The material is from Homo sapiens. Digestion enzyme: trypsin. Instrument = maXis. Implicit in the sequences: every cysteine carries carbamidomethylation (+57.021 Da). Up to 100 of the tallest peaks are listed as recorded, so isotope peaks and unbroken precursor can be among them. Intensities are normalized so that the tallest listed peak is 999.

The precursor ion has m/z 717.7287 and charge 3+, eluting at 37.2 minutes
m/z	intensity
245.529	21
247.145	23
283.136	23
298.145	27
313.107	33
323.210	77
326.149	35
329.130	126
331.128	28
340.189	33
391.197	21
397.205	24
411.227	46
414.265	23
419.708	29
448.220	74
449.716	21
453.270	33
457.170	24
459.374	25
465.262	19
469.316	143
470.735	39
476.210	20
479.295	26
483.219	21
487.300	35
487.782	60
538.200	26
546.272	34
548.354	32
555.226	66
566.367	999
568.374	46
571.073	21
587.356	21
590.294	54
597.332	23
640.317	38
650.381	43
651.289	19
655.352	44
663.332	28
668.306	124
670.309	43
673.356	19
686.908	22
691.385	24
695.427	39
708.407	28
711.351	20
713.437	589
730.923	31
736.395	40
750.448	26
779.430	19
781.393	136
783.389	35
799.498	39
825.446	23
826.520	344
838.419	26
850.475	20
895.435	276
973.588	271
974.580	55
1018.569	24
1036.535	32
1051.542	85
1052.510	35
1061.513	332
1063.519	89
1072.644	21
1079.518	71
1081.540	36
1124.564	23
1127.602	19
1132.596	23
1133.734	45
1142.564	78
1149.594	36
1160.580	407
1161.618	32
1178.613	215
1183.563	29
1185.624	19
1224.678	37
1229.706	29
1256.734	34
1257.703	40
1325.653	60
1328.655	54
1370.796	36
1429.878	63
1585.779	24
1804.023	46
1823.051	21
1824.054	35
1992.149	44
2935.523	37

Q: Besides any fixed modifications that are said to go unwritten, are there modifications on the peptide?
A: Negative.

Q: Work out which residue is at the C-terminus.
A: The residue is lysine (K).

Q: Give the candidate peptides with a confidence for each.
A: {"CPAPELLGGPSVFLFPPKPK": "fairly confident"}

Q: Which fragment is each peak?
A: int. VF (247.15), int. PPK (323.21), b3 (329.13), int. PEL (340.19), int. APEL (411.23), int. PELL (453.27), y4 (469.32), y8^2 (487.30), b5 (555.23), y5 (566.37), a6 (640.32), b6 (668.31), int. PSVFLF (691.39), y6 (713.44), b7 (781.39), y7 (826.52), b8 (838.42), b9 (895.44), y8 (973.59), b11-18 (1061.51), y9 (1072.64), b11 (1079.52), b12-18 (1160.58), b12 (1178.61), y11 (1256.73), b13 (1325.65), y13 (1370.80), b15 (1585.78), y17 (1823.05), y17+i (1824.05)